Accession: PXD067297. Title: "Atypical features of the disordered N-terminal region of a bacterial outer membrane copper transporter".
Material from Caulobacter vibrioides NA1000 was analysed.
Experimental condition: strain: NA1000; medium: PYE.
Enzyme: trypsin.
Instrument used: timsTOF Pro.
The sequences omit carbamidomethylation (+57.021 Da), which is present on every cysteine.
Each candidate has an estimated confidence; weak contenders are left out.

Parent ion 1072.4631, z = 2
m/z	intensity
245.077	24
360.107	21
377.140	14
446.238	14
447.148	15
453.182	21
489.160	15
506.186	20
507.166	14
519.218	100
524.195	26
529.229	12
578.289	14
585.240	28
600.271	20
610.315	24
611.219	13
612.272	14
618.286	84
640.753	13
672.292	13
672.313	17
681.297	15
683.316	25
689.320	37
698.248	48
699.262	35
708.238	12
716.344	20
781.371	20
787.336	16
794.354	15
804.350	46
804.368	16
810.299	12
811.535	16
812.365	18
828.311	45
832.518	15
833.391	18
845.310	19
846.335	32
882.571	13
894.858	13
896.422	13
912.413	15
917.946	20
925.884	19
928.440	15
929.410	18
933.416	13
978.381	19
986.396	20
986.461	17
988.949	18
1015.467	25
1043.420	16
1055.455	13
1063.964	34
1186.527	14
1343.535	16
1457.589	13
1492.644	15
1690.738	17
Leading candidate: DQFQVADPNGQVFSSFDNE
Confidence in the match: high
PTMs: none
Molecular formula: C93H130N24O35
Monoisotopic mass: 2142.9130 Da
Cleavages seen: 6 of 18
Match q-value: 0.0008
Source protein: OAR protein (CCNA_00974, A0A0H3C6X0)
Protein positions: 575-593
Taxon: Caulobacter vibrioides
Observed mass: 2142.912 Da
Order not fixed by the main ion series: D1-Q4, P8-S14, F16-E19
Fragment assignments: 245.077: y2-NH3, 360.107: y3-NH3, 446.238: FQVA internal, 506.186: y4-H2O, 507.166: y4-NH3, 519.218: b4, 524.195: y4, 600.271: b5-H2O, 611.219: y5, 618.286: b5, 672.292: b6-NH3, 689.320: b6, 787.336: b7-NH3, 804.350: b7, 828.311: y7-NH3, 1055.455: b10-NH3, 1063.964: precursor-NH3++